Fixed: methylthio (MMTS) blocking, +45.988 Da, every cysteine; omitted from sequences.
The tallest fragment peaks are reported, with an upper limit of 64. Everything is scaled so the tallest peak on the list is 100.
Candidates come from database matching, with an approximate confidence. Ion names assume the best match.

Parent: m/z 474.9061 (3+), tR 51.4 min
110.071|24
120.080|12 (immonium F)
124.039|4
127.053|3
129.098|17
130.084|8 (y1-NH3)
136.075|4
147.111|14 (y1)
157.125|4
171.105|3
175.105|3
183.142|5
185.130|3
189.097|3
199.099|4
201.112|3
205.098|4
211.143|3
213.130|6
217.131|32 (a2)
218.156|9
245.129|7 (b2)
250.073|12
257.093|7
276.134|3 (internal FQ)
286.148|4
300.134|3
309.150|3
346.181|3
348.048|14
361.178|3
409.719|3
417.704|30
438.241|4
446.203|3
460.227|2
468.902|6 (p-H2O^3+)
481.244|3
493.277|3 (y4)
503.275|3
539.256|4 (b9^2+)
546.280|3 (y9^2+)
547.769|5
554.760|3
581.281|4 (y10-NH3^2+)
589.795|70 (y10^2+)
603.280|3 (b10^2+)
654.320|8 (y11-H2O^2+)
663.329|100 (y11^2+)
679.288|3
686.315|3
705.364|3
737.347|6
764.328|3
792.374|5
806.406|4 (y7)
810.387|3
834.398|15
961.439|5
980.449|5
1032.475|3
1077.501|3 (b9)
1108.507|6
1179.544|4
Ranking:
1. PFSERPSEFQAK	very strong, 99%
Elemental formula: C64H95N17O20
Matched intensity: 51%
Bonds covered: 8 of 11
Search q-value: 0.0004
Protein: Apple domain-containing protein (HPBE_LOCUS4672, A0A183FE94)
Order taken from the database: E4-R5, P6-E8

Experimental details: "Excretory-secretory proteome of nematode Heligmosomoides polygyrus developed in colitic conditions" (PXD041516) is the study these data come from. Species of origin: Heligmosomoides polygyrus bakeri. Digestion was done with trypsin. The mass spectrometer was LTQ Orbitrap Elite.